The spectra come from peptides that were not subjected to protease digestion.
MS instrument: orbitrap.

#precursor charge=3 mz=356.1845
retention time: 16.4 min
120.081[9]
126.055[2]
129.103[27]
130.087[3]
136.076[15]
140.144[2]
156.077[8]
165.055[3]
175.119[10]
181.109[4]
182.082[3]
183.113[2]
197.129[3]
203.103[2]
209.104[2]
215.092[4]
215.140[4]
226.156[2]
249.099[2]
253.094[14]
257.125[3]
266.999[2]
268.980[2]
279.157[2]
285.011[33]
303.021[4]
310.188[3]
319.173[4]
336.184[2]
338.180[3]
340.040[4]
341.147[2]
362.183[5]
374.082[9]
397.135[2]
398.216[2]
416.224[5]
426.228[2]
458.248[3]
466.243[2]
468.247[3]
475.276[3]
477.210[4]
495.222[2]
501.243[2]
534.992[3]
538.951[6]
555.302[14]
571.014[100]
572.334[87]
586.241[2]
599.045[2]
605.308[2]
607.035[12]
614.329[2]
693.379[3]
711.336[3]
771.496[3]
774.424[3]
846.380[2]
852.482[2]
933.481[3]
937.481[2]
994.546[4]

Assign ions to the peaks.
175.119 y1, 319.173 y3, 475.276 y4, 572.334 y5, 495.222 b4, 458.248 y4-17, 555.302 y5-17, 362.183 b3-18, 477.210 b4-18, 215.140 a2, 398.216 internal-PRSG

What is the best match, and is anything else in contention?
EIHDPRSGR
Conf.: secure, 99%
Lower-ranked matches: n/a

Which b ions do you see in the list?
b4.

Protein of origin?
Tight junction protein 1 (TJP1, Q07157), residues 135 to 143.